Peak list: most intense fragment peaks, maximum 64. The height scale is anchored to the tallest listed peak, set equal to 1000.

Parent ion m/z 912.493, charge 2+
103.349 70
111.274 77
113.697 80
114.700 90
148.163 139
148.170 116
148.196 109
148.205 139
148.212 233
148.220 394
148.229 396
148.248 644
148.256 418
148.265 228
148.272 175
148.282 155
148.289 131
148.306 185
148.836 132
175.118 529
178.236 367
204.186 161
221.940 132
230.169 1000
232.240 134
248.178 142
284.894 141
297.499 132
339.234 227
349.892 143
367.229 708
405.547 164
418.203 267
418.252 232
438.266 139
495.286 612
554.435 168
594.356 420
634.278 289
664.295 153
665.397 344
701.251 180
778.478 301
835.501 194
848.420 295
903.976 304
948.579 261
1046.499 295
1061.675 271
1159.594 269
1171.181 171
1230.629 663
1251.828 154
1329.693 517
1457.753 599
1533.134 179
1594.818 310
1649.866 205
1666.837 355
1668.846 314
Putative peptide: [TMT6plex]-HQVALGLIESEQDR
Probability correct: 99%
Theoretical neutral mass: 1822.9740 Da
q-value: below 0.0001
Protein: Secernin-2 (SCRN2, A0ABI8AJR8)
Residues: 370-383
Order taken from the database: S10-E11, Q12-D13
Ion assignments: 175.118 y1 | 230.169 whole tag | 339.234 a1 | 367.229 b1 | 418.203 y3 | 495.286 b2 | 594.356 b3 | 634.278 y5 | 665.397 b4 | 778.478 b5 | 835.501 b6 | 903.976 prec-NH3 2+ | 948.579 b7 | 1046.499 y9 | 1061.675 b8 | 1159.594 y10 | 1230.629 y11 | 1329.693 y12 | 1457.753 y13 | 1649.866 b13

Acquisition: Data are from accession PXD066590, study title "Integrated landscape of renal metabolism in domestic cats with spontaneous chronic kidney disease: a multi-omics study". Species: Felis catus. The sample: material: kidney cortex. The protease used was trypsin. Data acquired on Orbitrap Fusion Lumos.